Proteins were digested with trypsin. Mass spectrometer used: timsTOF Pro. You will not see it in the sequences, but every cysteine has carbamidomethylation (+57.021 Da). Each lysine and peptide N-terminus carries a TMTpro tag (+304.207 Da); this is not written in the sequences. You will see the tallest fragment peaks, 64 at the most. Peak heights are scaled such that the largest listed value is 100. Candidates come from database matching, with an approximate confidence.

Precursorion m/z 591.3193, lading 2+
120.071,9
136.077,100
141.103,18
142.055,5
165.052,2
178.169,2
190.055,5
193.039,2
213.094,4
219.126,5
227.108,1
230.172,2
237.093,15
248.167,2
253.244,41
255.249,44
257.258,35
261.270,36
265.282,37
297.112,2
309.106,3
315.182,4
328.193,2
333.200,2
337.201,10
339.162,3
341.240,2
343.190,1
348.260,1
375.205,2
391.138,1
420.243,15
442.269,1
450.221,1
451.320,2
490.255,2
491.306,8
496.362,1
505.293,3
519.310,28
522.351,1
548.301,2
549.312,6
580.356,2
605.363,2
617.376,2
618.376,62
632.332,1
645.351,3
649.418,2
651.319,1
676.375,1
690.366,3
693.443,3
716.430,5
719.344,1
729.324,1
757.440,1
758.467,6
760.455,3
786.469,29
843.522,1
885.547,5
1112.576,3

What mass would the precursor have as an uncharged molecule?
1180.624 Da, found by subtracting 1.00728 from the m/z and multiplying the difference by 2.

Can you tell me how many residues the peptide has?
8 residues in total.

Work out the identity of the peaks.
m/z 297.11: y2
m/z 420.24: b1
m/z 519.31: b2
m/z 618.38: b3
m/z 786.47: b5
m/z 885.55: b6
m/z 491.31: a2
m/z 136.08: imm Y

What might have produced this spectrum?
1. DVVPAVYD (strong, 90%)

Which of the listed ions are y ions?
y2.

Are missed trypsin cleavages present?
None present.